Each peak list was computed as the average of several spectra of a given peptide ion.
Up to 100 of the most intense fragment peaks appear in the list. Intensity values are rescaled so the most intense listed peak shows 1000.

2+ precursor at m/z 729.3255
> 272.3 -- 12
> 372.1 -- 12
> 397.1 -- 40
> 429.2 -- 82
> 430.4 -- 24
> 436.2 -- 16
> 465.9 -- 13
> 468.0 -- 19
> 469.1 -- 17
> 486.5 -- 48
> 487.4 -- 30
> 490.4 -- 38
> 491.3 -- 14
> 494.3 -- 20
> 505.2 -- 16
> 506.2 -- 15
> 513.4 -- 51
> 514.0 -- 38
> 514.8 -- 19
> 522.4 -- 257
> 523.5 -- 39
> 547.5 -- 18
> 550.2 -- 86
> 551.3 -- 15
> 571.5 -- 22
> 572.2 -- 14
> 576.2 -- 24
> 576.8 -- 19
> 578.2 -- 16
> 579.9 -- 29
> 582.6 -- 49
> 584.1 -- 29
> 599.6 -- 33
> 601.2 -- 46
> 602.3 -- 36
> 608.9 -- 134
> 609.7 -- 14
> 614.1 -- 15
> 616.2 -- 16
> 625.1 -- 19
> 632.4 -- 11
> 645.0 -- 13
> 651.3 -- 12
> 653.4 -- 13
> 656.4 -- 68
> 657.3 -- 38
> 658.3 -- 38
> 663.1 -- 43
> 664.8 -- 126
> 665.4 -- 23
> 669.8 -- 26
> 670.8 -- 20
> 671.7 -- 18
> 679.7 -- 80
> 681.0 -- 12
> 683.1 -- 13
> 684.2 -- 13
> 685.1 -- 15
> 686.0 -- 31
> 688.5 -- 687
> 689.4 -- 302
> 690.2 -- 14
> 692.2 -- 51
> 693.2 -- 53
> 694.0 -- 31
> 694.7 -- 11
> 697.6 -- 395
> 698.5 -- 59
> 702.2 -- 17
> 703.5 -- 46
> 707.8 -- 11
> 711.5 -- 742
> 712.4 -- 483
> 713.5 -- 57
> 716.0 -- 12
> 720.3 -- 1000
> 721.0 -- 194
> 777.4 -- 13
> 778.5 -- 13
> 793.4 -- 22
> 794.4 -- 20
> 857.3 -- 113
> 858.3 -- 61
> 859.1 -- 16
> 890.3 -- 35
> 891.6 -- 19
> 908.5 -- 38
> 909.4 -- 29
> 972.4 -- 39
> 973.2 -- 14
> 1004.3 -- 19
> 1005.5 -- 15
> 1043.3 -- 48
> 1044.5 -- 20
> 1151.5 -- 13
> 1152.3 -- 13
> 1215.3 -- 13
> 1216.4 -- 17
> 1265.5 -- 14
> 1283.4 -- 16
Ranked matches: {"EIGDADHGLNM(+15.99)NR": 0.99}
Modified residues: oxidation on M11
Molecular formula: C57H92N20O23S
Matched intensity: 17%
Cleavages seen: 6 of 12
Species: Escherichia coli
Peak identities: 550.2 y4 | 857.3 y7 | 429.2 y7^2 | 972.4 y8 | 522.4 y9^2 | 579.9 y10^2 | 664.8 y12^2 | 601.2 b6 | 908.5 b9 | 397.1 b4-H2O | 890.3 b9-H2O | 721.0 p-NH3^2 | 551.3 y4 iso1 | 858.3 y7 iso1

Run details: The sample material stems from Escherichia coli. Note that fragmentation was by CID. Low-resolution MS/MS; allow 0.5 m/z on fragment masses.